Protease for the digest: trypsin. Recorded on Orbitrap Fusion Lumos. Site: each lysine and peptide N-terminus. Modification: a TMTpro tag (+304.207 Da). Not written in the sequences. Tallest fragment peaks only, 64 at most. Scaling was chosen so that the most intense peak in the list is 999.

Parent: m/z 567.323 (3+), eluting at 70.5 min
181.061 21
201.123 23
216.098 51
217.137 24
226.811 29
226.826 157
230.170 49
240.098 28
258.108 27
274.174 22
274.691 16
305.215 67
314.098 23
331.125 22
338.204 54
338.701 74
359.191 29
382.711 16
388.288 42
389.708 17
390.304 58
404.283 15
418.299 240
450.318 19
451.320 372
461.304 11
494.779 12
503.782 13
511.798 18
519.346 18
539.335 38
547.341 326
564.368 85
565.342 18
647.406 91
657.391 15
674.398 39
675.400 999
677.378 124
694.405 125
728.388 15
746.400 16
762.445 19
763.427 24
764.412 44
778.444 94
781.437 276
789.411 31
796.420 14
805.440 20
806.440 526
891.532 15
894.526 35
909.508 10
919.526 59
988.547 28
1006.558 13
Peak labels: 201.123: int LS | 216.098: int SQ | 240.098: int EQ-18 | 258.108: int EQ | 305.215: whole tag | 331.125: int SQD | 338.701: y3-18^2 | 382.711: y4-17^2 | 390.304: a1 | 418.299: b1 | 451.320: y1 | 519.346: a2 | 547.341: b2 | 647.406: a3 | 657.391: b3-18 | 675.400: b3 | 677.378: y3-17 | 694.405: y3 | 763.427: y4-18 | 764.412: y4-17 | 778.444: a4 | 781.437: y4 | 789.411: b4-17 | 806.440: b4 | 891.532: a5 | 894.526: y5 | 919.526: b5 | 988.547: b6-18 | 1006.558: b6
ID: IEQMLSQDK
Reliability: almost certain, 99%
Other contenders: n/a
PTMs: only the fixed ones; Elemental formula: C61[13C]14H128N14[15N]4O23S; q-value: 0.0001; Residues whose order the peaks leave open: Q7-D8